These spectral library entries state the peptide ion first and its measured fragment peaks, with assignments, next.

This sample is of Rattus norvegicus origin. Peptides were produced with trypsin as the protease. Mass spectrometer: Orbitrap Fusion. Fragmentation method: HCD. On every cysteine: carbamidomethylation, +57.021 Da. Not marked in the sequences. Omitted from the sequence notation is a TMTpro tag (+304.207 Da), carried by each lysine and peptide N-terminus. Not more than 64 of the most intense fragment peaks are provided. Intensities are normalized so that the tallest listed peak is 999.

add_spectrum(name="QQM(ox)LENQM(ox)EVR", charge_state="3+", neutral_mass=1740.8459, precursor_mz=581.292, data=[(120.081,44),(136.076,76),(158.093,95,"y1-NH3"),(169.134,46),(174.153,84),(175.119,458,"y1"),(195.077,109),(197.129,72),(203.143,72),(217.141,114),(225.654,104),(226.083,110),(226.898,176),(230.171,570),(233.181,252),(243.110,41),(266.699,75),(267.683,41),(274.188,306,"y2"),(276.216,140),(281.170,94),(300.178,42),(305.215,695,"cleaved tag"),(322.242,162),(322.689,112),(338.210,345),(348.258,102),(354.687,133),(356.720,46),(365.233,130),(376.290,70),(388.289,105),(389.292,112),(405.280,129,"a1"),(406.263,114),(418.300,93),(420.242,45),(422.273,43),(432.271,42),(433.274,845,"b1"),(434.258,318),(440.284,71),(450.301,321),(451.321,652),(468.279,87),(479.296,41),(533.339,73,"a2"),(553.331,42),(561.333,751,"b2"),(563.357,999),(583.307,147),(614.328,114,"y5-CH4SO"),(644.371,43,"b3-CH4SO"),(661.386,72),(675.412,44),(708.370,190,"b3"),(711.343,91),(712.349,195),(728.371,326,"y6-CH4SO"),(790.429,84),(792.370,82,"y6"),(839.401,44),(857.412,295,"y7-CH4SO"),(970.497,123,"y8-CH4SO")])
Estimated probability: 0.99

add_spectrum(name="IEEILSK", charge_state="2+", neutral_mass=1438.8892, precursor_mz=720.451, data=[(120.081,45),(136.076,53),(160.179,38),(173.150,44),(173.497,101),(173.502,162),(175.119,102),(179.170,44),(200.117,50),(229.155,97),(230.170,500),(232.177,128),(233.180,193),(248.194,130),(251.204,48),(259.093,36),(288.203,36),(304.211,33),(304.230,109),(305.214,913,"cleaved tag"),(354.167,39,"internal EEI-H2O"),(372.177,97,"internal EEI"),(388.288,117),(390.304,332,"a1"),(404.283,73),(409.727,35),(418.299,599,"b1"),(451.320,391,"y1"),(463.299,571),(464.302,752),(474.249,67),(491.294,656),(492.297,999),(519.347,31,"a2"),(520.341,36,"y2-H2O"),(538.352,508,"y2"),(541.342,59),(547.341,364,"b2"),(607.360,39),(626.849,31),(648.388,120,"a3"),(651.436,396,"y3"),(675.382,31),(676.384,752,"b3"),(711.949,31),(761.473,72,"a4"),(764.520,167,"y4"),(789.468,540,"b4"),(875.554,53,"y5-H2O"),(893.562,126,"y5"),(902.552,318,"b5"),(989.583,87,"b6"),(1007.596,47),(1022.606,122,"y6"),(1135.692,67),(1208.726,42),(1210.729,39),(1261.748,41),(1265.752,42),(1278.761,88),(1279.760,231),(1282.769,160),(1283.774,170),(1284.779,252)])
Estimated probability: 0.99

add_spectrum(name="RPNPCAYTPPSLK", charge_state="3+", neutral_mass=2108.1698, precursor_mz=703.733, data=[(136.076,356,"Imm-Y"),(136.111,81),(144.002,80),(167.118,101,"internal PP-CO"),(171.113,110),(185.092,132,"internal PS"),(195.113,132,"internal PP"),(202.919,80),(210.357,94),(226.137,334),(226.146,115),(226.156,467),(226.162,363,"y1²⁺"),(230.170,189),(235.890,80),(255.191,82),(262.820,85),(280.166,120),(303.344,245),(305.215,139,"cleaved tag"),(325.092,82),(329.128,122,"internal PCA"),(330.945,82),(374.748,301,"y4²⁺"),(379.757,84),(411.234,121),(423.275,601,"y5²⁺"),(444.289,166),(451.255,136),(451.321,740,"y1"),(461.316,133,"b1"),(465.252,186,"b5²⁺"),(486.773,544),(500.770,499,"b6²⁺"),(516.535,79),(564.405,520,"y2"),(568.304,372),(570.915,98),(582.302,635,"b7²⁺"),(585.170,90),(610.810,83),(618.829,402),(623.819,120,"b8-H2O²⁺"),(633.328,176),(651.436,554,"y3"),(655.386,179,"b3-NH3"),(672.414,106,"b3"),(684.405,113),(688.416,107),(748.489,896,"y4"),(838.487,90),(845.542,720,"y5"),(874.798,99),(972.539,280,"a6"),(1000.534,139,"b6"),(1004.905,83),(1135.598,304,"a7"),(1163.594,115,"b7"),(1192.624,114),(1229.356,118),(1236.647,999,"a8"),(1246.633,111,"b8-H2O"),(1264.643,155,"b8"),(1739.976,104)])
Estimated probability: 0.99